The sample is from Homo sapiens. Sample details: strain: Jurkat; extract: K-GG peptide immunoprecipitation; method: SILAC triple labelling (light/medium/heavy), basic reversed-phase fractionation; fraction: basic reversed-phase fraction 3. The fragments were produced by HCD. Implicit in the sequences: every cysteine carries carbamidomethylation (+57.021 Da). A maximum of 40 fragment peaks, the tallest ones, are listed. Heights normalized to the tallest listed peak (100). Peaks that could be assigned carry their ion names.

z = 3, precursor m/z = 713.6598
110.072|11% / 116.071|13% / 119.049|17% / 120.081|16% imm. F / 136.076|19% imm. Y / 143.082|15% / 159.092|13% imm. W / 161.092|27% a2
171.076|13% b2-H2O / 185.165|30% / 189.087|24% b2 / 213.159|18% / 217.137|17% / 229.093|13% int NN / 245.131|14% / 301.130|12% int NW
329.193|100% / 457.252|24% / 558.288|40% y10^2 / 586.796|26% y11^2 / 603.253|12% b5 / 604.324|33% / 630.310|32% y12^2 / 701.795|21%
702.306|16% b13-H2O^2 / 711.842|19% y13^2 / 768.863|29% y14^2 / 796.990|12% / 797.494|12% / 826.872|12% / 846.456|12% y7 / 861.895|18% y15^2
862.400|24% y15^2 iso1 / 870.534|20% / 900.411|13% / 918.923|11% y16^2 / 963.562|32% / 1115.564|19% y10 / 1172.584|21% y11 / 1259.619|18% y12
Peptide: STNNWNYSGPGDKFQPGRN
Estimated confidence: very high, 99%
PTMs: none
Calculated mass: 2137.9566 Da
Precursor mass error: +0.5 ppm
Matched intensity: 51%
Taxon: Homo sapiens
Measured neutral mass: 2137.958 Da
Order taken from the database: S1-T2, P10-D12, K13-N19